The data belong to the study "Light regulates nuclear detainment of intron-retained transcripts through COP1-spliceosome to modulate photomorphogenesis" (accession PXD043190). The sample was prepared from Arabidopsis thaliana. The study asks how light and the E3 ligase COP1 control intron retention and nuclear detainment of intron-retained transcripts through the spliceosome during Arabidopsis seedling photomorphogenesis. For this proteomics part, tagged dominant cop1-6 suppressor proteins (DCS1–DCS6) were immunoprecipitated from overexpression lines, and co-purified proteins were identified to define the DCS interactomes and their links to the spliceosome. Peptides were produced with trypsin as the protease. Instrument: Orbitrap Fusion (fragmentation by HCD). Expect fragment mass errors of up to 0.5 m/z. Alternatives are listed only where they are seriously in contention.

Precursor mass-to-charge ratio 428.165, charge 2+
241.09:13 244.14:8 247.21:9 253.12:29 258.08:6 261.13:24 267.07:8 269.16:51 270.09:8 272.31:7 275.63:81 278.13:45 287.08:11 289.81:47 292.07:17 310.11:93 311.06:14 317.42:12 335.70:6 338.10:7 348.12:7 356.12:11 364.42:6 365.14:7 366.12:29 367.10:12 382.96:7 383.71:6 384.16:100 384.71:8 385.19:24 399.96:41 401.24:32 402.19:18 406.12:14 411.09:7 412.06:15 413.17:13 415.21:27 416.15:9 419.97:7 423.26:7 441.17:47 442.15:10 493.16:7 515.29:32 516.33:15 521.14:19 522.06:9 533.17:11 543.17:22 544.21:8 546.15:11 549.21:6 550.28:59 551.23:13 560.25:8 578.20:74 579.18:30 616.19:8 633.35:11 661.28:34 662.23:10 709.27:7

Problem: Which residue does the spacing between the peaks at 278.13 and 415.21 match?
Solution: The observed gap, 137.08, agrees with the residue mass of histidine (H), 137.06.

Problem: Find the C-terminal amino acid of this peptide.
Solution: Q, glutamine.

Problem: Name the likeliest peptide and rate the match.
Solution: GHDMHMQ (prob. 99%)

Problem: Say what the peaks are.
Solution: y2+ +MQ at 278.13 | y3+ +H at 415.21 | y4+ +M at 546.15 | y5+ +D at 661.28 | y6++ +H at 399.96 | b3+ +GHD at 310.11 | b4+ +M at 441.17 | b5+ +H at 578.20 | b5++ at 289.81 | b6+ +M at 709.27 | y2-NH3+ at 261.13 | b3-H2O+ at 292.07 | b4-H2O+ at 423.26 | b5-H2O+ at 560.25 | y3+ isotope at 416.15 | b4+ isotope at 442.15 | b5+ isotope at 579.18 | y5+ isotope at 662.23

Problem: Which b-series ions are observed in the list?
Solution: b3, b4, b5 and b6.

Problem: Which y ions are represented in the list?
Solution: y2, y3, y4, y5 and y6.

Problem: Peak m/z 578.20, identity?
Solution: The peak at m/z 578.20 comes from b5+, that is, the first 5 residues (GHDMH), charge 1+.

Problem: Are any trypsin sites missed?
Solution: No missed sites.